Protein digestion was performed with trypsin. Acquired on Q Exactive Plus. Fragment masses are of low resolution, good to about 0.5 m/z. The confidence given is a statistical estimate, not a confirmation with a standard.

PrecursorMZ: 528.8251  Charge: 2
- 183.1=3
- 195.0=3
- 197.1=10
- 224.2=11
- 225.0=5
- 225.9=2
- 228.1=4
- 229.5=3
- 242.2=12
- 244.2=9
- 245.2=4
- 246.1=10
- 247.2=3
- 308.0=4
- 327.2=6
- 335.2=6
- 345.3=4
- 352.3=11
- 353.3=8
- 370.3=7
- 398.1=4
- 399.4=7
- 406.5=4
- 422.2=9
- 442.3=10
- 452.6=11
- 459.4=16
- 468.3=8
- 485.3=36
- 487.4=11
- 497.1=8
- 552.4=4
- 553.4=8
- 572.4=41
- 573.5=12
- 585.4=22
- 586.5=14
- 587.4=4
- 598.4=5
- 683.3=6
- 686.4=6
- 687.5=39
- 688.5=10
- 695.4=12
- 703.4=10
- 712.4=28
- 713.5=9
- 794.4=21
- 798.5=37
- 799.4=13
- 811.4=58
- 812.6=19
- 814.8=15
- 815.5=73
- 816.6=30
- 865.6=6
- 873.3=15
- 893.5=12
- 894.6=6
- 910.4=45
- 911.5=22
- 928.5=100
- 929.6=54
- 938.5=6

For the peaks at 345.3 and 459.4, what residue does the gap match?
For a gap of 114.1, the match is asparagine (N), with residue mass 114.0.

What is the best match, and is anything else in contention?
  KLQDLNVVK [0.99]

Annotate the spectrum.
y2 246.1
y3 345.3
y4 459.4
y5 572.4
y6 687.5
y7 815.5
y8 928.5
b2 242.2
b3 370.3
b4 485.3
b5 598.4
b6 712.4
b7 811.4
b8 910.4
y3-H2O 327.2
y4-NH3 442.3
y7-NH3 798.5
b2-H2O 224.2
b3-H2O 352.3
b4-NH3 468.3
b6-NH3 695.4
b7-NH3 794.4
b8-NH3 893.5
y5 isotope 573.5
y6 isotope 688.5
b6 isotope 713.5
y7-NH3 isotope 799.4
b7 isotope 812.6
y7 isotope 816.6
b8-NH3 isotope 894.6
y8 isotope 929.6

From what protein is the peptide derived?
HTH-type transcriptional repressor GbsR (gbsR, P71015), residues 69 to 77.